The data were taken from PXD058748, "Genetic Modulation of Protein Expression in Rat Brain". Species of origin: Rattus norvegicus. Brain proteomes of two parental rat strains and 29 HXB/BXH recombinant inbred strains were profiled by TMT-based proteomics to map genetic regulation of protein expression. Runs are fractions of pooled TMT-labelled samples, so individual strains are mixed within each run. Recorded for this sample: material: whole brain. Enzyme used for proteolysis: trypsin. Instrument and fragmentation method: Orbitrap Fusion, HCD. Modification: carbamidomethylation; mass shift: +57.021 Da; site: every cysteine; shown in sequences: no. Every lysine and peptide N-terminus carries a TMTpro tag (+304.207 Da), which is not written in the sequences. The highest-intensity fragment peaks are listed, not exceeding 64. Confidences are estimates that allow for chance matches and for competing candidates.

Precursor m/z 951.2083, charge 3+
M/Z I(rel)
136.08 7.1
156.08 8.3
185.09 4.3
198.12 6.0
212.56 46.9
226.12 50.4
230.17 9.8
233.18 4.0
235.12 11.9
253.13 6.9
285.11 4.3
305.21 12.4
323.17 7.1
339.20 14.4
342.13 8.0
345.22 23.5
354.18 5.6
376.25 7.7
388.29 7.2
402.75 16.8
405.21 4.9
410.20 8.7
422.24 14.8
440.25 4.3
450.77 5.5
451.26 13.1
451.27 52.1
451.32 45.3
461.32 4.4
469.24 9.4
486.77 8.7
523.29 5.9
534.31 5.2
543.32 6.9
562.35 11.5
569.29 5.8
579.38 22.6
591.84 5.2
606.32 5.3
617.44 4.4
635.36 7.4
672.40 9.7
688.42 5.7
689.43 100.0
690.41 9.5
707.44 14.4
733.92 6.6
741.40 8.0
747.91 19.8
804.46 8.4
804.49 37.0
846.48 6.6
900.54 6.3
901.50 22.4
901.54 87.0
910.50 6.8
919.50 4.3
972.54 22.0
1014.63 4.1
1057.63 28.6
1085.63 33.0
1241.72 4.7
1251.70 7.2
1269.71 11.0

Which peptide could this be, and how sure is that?
RLDPDAIPSPQLTELPPQQK
Estimated confidence: 0.99

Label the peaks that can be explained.
451.32  y1
579.38  y2
707.44  y3
804.49  y4
402.75  y4++
901.54  y5
451.27  y5++
1014.63  y6
461.32  b1
689.43  b3
345.22  b3++
901.50  b5
451.26  b5++
972.54  b6
486.77  b6++
1085.63  b7
543.32  b7++
591.84  b8++
1269.71  b9
635.36  b9++
747.91  b11++
804.46  b12++
919.50  b14++
562.35  y2-NH3
690.41  y3-NH3
672.40  b3-NH3
534.31  b7-H2O++
1251.70  b9-H2O
846.48  b13-NH3++
910.50  b14-H2O++
1057.63  a7
1241.72  a9
185.09  internal-PS
198.12  internal-PQ-CO
226.12  internal-PQ
323.17  internal-PPQ
339.20  internal-PQL
354.18  internal-PQQ
410.20  internal-PSPQ
440.25  internal-PQLT
523.29  internal-PSPQL
569.29  internal-PQLTE
305.21  cleaved tag